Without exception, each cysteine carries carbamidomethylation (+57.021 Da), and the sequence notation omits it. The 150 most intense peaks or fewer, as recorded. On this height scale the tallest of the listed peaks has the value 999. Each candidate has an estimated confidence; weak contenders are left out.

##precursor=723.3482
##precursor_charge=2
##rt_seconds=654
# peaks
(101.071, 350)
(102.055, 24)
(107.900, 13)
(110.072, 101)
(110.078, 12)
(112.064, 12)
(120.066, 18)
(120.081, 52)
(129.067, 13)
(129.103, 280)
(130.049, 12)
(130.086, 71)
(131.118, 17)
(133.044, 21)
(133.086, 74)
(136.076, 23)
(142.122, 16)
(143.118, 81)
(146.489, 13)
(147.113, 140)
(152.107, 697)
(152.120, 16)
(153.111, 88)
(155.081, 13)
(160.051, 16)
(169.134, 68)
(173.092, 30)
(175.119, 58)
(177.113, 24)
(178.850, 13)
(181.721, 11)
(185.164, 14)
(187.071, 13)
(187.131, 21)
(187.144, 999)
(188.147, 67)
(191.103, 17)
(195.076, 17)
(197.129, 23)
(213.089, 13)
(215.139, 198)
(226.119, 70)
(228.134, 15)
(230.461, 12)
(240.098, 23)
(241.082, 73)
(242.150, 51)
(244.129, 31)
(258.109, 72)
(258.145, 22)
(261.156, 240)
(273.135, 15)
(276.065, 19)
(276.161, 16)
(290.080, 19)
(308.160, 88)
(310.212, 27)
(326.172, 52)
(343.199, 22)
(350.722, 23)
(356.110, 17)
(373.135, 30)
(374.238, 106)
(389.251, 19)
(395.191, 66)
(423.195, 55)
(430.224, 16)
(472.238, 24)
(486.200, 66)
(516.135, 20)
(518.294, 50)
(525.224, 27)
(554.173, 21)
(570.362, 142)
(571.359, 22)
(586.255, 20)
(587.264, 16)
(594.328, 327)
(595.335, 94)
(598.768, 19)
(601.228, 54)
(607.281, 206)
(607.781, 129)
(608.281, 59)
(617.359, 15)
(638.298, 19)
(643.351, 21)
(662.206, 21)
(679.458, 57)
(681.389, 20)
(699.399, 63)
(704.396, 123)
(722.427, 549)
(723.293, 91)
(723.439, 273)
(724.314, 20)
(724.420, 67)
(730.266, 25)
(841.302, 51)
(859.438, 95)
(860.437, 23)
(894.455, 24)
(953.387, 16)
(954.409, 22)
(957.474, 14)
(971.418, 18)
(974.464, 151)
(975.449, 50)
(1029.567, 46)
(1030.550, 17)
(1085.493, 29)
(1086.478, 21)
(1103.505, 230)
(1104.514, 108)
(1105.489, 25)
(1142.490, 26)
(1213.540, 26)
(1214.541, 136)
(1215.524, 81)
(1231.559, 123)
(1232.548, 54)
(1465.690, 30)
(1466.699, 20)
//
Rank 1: TLQEDCEK(+68.03)LNK
Probability correct: 99%
PTMs: crotonylation on K8
Formula: C60H100N16O23S
Calculated mass: 1444.6868 Da
Intensity explained: 51%
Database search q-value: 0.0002
Protein match: Pantothenate synthetase (panC, Q8X930)
Protein's organism: Escherichia coli
Precursor neutral mass: 1444.682 Da
Assignments:
147.113 → y1 +K
261.156 → y2 +N
374.238 → y3 +L
570.362 → y4 +K(+68.03)
699.399 → y5 +E
859.438 → y6 +C
430.224 → y6++
974.464 → y7 +D
1103.505 → y8 +E
1231.559 → y9 +Q
215.139 → b2 +TL
343.199 → b3 +Q
472.238 → b4 +E
129.103 → y1-H2O
130.086 → y1-NH3
244.129 → y2-NH3
681.389 → y5-H2O
1085.493 → y8-H2O
1086.478 → y8-NH3
1213.540 → y9-H2O
1214.541 → y9-NH3
607.281 → y9-H2O++
197.129 → b2-H2O
326.172 → b3-NH3
730.266 → b6-NH3
187.144 → a2
228.134 → internal LN
240.098 → internal QE-H2O
242.150 → internal LQ
258.109 → internal QE
276.065 → internal DC
290.080 → internal CE
310.212 → internal K(+68.03)L
373.135 → internal QED
486.200 → internal CEK(+68.03)
601.228 → internal DCEK(+68.03)
101.071 → imm Q
102.055 → imm E
133.044 → imm C(cam)
188.147 → a2 isotope
607.781 → y9-H2O++ isotope
608.281 → y9-H2O++ 2nd isotope
860.437 → y6 isotope
1104.514 → y8 isotope

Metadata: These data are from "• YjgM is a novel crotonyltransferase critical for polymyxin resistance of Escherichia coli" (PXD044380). organism=Escherichia coli. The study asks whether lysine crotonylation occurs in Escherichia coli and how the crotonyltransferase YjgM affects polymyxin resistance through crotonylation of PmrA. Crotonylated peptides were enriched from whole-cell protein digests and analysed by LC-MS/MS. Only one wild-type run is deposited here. Sample conditions: material: whole-cell protein; genotype: wild type; extract: crotonyl-lysine peptide enrichment. Protein digestion was performed with trypsin. Recorded with HCD fragmentation (instrument: Q Exactive).